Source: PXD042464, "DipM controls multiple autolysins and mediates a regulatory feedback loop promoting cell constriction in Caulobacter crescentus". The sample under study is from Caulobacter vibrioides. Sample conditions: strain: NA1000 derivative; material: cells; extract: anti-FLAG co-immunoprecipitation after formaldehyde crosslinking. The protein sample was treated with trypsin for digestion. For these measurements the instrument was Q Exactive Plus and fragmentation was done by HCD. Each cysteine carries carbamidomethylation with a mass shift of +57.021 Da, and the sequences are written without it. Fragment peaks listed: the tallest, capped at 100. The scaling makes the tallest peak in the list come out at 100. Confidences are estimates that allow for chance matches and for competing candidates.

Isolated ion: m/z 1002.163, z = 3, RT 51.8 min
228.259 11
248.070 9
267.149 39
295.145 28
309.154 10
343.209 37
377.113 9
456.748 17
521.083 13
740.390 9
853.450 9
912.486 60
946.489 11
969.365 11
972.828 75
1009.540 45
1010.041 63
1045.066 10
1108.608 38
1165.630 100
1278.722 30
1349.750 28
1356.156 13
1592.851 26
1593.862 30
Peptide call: FFSCESGTAPGATVGWAIGPVPTGEGKPAR (good, 90%)
PTMs: only the fixed ones | Monoisotopic mass: 3003.4549 Da | Cleavages seen: 10 of 29 | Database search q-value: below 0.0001
Assigned peaks:
y12 1165.630
y21 2+ isotope 1010.041
y9 912.486
y21 2+ 1009.540
a2 267.149
y11 1108.608
y3 343.209
y13 1278.722
y16 isotope 1593.862
b2 295.145
y14 1349.750
y16 1592.851
y9 2+ 456.748
b9-H2O 969.365
y22 2+ 1045.066
internal-SC 248.070
internal-SCE 377.113